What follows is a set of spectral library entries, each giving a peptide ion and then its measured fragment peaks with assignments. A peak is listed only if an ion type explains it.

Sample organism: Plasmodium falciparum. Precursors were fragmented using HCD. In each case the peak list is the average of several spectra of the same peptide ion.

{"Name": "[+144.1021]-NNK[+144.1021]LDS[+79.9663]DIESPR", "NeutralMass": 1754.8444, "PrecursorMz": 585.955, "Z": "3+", "msms": [[145.108, 1044, "cleaved tag"], [158.092, 384, "y1-NH3"], [175.118, 933, "y1"], [217.082, 231, "internal ES"], [255.145, 707, "y2-NH3"], [259.152, 356, "b1"], [272.173, 483, "y2"], [323.200, 710, "b3 2+"], [342.177, 260, "y3-NH3"], [359.204, 979, "y3"], [373.194, 258, "b2"], [379.742, 383, "b4 2+"], [437.256, 1592, "b5 2+"], [471.765, 445, "b6-H3PO4 2+"], [488.249, 640, "y4"], [529.280, 2345, "b7-H3PO4 2+"], [553.297, 9999, "prec-H3PO4 3+"], [601.331, 1433, "y5"], [643.347, 193, "y10-H3PO4 2+"], [650.341, 415, "b9-H3PO4 2+"], [700.365, 316, "y11-H3PO4 2+"], [716.357, 365, "y6"], [785.380, 651, "y7-H3PO4"], [900.407, 526, "y8-H3PO4"], [1013.491, 324, "y9-H3PO4"]]}
Estimated confidence: very high, 99%

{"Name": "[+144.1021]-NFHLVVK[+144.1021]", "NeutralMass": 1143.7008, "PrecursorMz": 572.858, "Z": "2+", "msms": [[110.072, 6836, "H immonium"], [145.108, 4610, "cleaved tag"], [251.152, 825, "internal HL"], [259.154, 3226, "b1"], [285.136, 640, "internal FH"], [291.216, 9999, "y1"], [390.285, 5426, "y2"], [398.221, 639, "internal FHL"], [406.222, 1574, "b2"], [489.354, 4744, "y3"], [515.288, 2162, "a3"], [543.283, 3000, "b3"], [602.439, 3894, "y4"], [656.368, 1922, "b4"], [739.499, 1825, "y5"], [755.438, 998, "b5"], [886.568, 939, "y6"]]}
Estimated confidence: very high, 99%

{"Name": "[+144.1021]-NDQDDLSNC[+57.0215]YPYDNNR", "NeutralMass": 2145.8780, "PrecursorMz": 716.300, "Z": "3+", "msms": [[133.044, 1278, "C(cam) immonium"], [136.076, 5912, "Y immonium"], [145.109, 1407, "cleaved tag"], [175.119, 1388, "y1"], [184.072, 1450, "internal SN-H2O"], [202.083, 1186, "internal SN"], [216.099, 608, "internal DQ-CO"], [229.094, 1509, "internal NN"], [230.078, 1427, "internal DN"], [231.062, 593, "internal DD"], [244.094, 613, "internal DQ"], [259.154, 978, "b1"], [344.123, 511, "internal DNN"], [374.181, 1263, "b2"], [386.180, 505, "y3-NH3"], [389.679, 1339, "y6 2+"], [403.207, 2802, "y3"], [502.242, 1083, "b3"], [518.234, 1232, "y4"], [617.268, 1786, "b4"], [681.299, 1997, "y5"], [732.295, 5810, "b5"], [761.323, 755, "y6-NH3"], [778.352, 9999, "y6"], [845.380, 2546, "b6"], [914.401, 953, "b7-H2O"], [932.414, 916, "b7"], [941.415, 1368, "y7"], [1046.454, 660, "b8"]]}
Estimated confidence: very high, 99%